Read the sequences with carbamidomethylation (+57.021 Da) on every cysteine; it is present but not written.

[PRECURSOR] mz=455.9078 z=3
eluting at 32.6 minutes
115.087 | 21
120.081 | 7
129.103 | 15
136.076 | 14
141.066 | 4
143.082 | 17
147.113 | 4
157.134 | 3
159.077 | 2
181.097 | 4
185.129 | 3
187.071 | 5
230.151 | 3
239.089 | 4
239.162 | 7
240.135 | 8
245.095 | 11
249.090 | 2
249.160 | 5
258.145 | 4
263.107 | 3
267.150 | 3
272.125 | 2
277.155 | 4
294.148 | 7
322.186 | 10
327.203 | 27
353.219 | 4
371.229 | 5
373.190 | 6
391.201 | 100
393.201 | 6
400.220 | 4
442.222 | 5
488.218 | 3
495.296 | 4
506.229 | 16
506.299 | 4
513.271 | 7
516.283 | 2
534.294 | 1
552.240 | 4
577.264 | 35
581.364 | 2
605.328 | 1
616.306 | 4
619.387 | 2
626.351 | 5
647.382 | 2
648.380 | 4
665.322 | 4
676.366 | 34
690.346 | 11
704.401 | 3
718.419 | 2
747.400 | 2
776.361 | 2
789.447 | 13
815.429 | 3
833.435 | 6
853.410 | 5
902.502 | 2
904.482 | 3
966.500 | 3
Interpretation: AAEKLYLADPM[Oxidation]K
Match probability: 99%
Modifications: oxidation on M11
Calculated mass: 1364.7010 Da
Mass error: +0.4 ppm
Share of listed intensity explained: 80%
From protein: Signal recognition particle 9 kDa protein (SRP9, P49458)
Species: Homo sapiens
Peak assignments: 115.087 = a2 | 129.103 = y1-H2O | 136.076 = imm. Y | 143.082 = b2 | 147.113 = y1 | 157.134 = int LA-CO | 159.077 = int AD-CO | 185.129 = int LA | 187.071 = int AD | 230.151 = y2-CH4SO | 240.135 = int EK-H2O | 245.095 = int PM[Oxidation] | 249.160 = int LY-CO | 258.145 = int EK | 272.125 = b3 | 277.155 = int LY | 294.148 = y2 | 327.203 = y3-CH4SO | 353.219 = int EKL-H2O | 371.229 = int EKL | 373.190 = y3-H2O | 391.201 = y3 | 400.220 = b4 | 488.218 = y4-H2O | 495.296 = b5-H2O | 506.229 = y4 | 513.271 = y5-CH4SO | 534.294 = int EKLY | 577.264 = y5 | 626.351 = y6-CH4SO | 676.366 = b6 | 690.346 = y6 | 789.447 = b7 | 853.410 = y7 | 902.502 = y8-CH4SO | 966.500 = y8

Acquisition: Organism: Homo sapiens. The enzyme used for digestion was trypsin. These are HCD spectra.